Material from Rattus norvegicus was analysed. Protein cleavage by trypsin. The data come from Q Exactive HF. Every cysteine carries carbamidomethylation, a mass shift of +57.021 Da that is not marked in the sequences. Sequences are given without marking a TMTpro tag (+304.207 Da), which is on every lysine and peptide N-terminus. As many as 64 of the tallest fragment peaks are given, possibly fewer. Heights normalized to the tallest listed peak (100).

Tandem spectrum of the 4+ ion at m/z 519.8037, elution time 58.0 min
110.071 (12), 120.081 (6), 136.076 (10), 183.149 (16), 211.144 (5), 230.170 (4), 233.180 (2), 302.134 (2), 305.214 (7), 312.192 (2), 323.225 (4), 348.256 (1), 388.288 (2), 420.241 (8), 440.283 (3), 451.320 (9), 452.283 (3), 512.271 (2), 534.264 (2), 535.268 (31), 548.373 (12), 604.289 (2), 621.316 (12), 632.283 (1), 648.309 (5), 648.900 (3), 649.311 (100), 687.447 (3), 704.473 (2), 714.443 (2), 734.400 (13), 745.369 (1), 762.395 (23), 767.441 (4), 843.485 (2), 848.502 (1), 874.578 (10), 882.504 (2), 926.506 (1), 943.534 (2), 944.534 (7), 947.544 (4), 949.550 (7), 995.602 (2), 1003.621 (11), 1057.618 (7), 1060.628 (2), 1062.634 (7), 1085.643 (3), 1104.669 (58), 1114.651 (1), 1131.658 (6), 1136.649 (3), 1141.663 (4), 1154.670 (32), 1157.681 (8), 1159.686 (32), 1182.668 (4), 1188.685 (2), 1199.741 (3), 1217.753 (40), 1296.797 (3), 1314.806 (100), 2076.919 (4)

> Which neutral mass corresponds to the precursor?
(m/z − 1.00728) × 4 = 2075.186 Da.

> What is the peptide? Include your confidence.
DDNLPLTEAVRPK [99%]

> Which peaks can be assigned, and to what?
451.32 is y1 +K | 548.37 is y2 +P | 704.47 is y3 +R | 874.58 is y5 +AV | 1003.62 is y6 +E | 1104.67 is y7 +T | 1217.75 is y8 +L | 1314.81 is y9 +P | 714.44 is y10^2+ +L | 420.24 is b1 +D | 535.27 is b2 +D | 649.31 is b3 +N | 762.40 is b4 +L | 687.45 is y3-NH3 | 1199.74 is y8-H2O | 1296.80 is y9-H2O | 648.90 is y9-H2O^2+ | 632.28 is b3-NH3 | 745.37 is b4-NH3 | 621.32 is a3 | 734.40 is a4 | 183.15 is internal LP-CO | 211.14 is internal LP | 302.13 is internal TEA | 312.19 is internal PLT | 512.27 is internal PLTEA | 305.21 is cleaved tag

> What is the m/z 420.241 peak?
m/z 420.241 corresponds to b1, i.e. the first residue (D), charge 1+.

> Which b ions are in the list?
b1, b2, b3 and b4.

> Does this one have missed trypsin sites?
No missed cleavages.

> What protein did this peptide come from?
Synapse-associated protein 1 (Syap1, A6K2N4), residues 244 to 256.